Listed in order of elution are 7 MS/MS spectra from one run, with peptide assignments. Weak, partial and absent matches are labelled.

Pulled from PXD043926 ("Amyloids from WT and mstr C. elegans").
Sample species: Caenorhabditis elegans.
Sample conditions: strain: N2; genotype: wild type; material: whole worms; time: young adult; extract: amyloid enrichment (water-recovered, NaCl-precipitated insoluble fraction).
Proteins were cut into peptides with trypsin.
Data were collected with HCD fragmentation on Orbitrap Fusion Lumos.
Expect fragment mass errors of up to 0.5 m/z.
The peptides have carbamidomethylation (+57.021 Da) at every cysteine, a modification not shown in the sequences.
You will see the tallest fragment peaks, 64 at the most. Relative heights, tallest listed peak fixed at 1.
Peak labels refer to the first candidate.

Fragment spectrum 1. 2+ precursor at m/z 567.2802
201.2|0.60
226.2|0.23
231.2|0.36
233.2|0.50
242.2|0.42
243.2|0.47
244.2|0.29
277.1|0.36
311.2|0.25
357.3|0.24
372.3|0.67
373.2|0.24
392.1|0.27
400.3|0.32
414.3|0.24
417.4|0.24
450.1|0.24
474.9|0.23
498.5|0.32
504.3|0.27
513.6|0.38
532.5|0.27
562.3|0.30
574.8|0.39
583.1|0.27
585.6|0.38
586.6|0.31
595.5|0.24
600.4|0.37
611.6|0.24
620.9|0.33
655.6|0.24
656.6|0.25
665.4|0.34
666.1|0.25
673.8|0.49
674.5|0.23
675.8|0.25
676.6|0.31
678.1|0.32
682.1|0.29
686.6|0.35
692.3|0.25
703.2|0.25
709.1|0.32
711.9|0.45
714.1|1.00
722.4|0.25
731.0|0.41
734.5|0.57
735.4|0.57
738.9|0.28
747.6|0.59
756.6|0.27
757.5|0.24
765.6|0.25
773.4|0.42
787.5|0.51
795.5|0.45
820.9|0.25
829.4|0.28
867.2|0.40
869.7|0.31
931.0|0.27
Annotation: none
Best candidate: no confident match

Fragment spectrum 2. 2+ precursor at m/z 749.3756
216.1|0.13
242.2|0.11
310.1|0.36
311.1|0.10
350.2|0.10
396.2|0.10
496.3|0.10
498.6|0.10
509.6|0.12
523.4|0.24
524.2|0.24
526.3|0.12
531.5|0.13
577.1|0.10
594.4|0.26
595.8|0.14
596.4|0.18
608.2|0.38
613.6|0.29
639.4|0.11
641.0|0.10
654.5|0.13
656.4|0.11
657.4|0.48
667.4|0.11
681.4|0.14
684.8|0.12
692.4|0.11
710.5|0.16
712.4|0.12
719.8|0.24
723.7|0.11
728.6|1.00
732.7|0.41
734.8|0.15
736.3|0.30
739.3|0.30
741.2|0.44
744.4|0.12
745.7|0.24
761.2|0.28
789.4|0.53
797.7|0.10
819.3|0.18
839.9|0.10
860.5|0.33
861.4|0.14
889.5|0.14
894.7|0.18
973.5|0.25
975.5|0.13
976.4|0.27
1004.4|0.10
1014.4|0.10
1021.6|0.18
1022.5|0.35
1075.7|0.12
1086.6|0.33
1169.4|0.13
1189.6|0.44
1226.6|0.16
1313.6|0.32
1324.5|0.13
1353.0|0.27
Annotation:
m/z 310.1: y2
m/z 523.4: y4
m/z 613.6: y11^2
m/z 860.5: b9
m/z 861.4: b9 isotope
m/z 975.5: b10
m/z 1021.6: y9
Best candidate: GQSGFGAVRDVNYK [weak]

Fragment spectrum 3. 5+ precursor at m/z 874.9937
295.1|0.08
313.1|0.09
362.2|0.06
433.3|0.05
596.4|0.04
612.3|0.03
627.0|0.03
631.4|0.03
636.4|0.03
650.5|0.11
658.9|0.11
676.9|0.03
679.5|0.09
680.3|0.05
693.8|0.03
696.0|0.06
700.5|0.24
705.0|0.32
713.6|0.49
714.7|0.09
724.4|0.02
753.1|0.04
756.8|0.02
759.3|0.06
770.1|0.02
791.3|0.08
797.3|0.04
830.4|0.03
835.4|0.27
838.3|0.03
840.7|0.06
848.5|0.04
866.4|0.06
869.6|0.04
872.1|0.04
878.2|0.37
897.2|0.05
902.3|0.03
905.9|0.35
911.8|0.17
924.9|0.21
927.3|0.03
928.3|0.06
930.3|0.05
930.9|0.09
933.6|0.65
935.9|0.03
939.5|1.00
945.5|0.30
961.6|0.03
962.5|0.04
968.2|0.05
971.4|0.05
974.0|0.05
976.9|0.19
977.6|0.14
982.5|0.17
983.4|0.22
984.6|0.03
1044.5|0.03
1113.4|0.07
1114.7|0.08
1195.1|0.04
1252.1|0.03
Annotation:
m/z 362.2: y3
m/z 433.3: y4
m/z 596.4: y5
m/z 650.5: b11^2
m/z 713.6: y13^2
m/z 724.4: y6
m/z 835.4: b21^3
m/z 838.3: y7
m/z 878.2: b22^3
m/z 911.8: b23^3
m/z 933.6: a8
m/z 945.5: b24^3
m/z 961.6: b8
m/z 982.5: y9
m/z 1113.4: y10
m/z 1252.1: b21^2
Best candidate: RETTKMVDSNHPDYSHECSIDQTTIPSQMGSNQYASQK [strong]

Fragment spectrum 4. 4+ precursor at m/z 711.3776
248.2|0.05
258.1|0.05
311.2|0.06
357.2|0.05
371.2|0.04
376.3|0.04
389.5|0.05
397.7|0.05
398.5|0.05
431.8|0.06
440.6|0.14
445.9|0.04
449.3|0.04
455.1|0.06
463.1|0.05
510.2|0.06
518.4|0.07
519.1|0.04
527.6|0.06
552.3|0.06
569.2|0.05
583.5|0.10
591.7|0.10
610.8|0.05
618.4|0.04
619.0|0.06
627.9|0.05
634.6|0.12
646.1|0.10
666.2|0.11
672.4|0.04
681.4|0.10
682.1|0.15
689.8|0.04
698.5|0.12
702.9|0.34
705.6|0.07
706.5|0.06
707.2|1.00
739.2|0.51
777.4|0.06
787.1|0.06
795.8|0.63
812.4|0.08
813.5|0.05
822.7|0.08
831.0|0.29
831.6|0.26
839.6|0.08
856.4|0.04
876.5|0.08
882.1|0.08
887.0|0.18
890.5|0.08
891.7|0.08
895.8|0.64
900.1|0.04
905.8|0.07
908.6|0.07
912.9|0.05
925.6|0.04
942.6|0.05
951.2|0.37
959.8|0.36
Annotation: none
Best candidate: no peptide assigned

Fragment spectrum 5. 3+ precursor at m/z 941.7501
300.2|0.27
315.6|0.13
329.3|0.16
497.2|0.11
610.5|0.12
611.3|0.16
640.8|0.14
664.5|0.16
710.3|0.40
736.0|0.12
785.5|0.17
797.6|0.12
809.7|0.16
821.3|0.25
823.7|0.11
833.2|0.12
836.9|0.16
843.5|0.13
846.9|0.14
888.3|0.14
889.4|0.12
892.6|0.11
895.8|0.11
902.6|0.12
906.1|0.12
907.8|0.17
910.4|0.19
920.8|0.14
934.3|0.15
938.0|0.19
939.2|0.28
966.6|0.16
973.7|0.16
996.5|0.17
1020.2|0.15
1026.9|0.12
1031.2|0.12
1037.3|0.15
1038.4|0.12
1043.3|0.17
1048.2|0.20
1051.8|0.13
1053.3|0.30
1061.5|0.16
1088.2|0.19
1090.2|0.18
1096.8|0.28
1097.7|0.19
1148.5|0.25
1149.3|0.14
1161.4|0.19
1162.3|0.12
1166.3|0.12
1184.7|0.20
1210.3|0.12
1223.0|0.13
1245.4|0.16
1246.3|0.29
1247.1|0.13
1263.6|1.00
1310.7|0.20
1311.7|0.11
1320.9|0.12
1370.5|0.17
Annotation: none
Best candidate: unknown

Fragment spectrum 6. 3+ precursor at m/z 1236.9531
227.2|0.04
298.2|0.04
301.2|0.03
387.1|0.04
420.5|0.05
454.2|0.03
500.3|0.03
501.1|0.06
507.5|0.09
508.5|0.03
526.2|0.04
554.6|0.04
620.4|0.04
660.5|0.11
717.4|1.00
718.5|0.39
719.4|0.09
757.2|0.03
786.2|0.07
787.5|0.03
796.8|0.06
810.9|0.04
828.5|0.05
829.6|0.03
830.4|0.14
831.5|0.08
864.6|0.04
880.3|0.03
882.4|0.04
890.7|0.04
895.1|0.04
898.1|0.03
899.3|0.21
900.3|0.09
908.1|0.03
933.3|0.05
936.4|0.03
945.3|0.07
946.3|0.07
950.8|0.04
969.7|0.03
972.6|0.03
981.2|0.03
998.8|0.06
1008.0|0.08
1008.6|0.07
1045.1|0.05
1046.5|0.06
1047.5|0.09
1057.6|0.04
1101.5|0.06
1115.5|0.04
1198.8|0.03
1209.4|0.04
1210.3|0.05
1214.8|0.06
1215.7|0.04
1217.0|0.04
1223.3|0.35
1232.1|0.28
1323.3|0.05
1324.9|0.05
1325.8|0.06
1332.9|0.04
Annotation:
m/z 227.2: b2
m/z 298.2: b3
m/z 500.3: b5
m/z 620.4: y5
m/z 717.4: y6
m/z 718.5: y6 isotope
m/z 828.5: b8
m/z 829.6: b8 isotope
m/z 830.4: y7
m/z 831.5: y7 isotope
m/z 882.4: b9-NH3
m/z 908.1: b19^2
m/z 945.3: y8
m/z 1046.5: y9
m/z 1209.4: y10
Best candidate: ILASDLSQAPAKGATSTTTQAVSGQDYTDIPLSNMR [very strong]

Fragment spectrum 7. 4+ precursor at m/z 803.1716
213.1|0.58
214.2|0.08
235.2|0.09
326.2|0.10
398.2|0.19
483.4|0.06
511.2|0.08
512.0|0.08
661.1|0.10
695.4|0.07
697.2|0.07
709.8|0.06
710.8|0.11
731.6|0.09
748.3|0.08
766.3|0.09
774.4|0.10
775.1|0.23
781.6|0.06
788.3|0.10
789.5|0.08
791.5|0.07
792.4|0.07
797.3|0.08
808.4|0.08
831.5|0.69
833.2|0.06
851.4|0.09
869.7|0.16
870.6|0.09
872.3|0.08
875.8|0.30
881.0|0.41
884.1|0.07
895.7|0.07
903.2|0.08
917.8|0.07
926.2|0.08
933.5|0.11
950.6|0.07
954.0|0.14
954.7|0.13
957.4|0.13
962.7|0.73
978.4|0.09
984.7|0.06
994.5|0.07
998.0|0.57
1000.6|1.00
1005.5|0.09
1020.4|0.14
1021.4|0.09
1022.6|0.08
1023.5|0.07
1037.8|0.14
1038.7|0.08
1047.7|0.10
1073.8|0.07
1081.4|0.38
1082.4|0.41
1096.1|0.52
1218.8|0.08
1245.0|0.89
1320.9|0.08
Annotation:
m/z 213.1: b2
m/z 326.2: b3
m/z 695.4: a6
m/z 709.8: y12^2
m/z 766.3: b14-H2O^2
m/z 774.4: y13^2
m/z 792.4: a7
m/z 808.4: y6-H2O
m/z 950.6: b26^3
m/z 954.0: y16^2
m/z 1020.4: b9
m/z 1021.4: b9 isotope
m/z 1081.4: y9
Best candidate: VLLPYHPTVPVSFVLEVTHPTGGCFTWR [strong]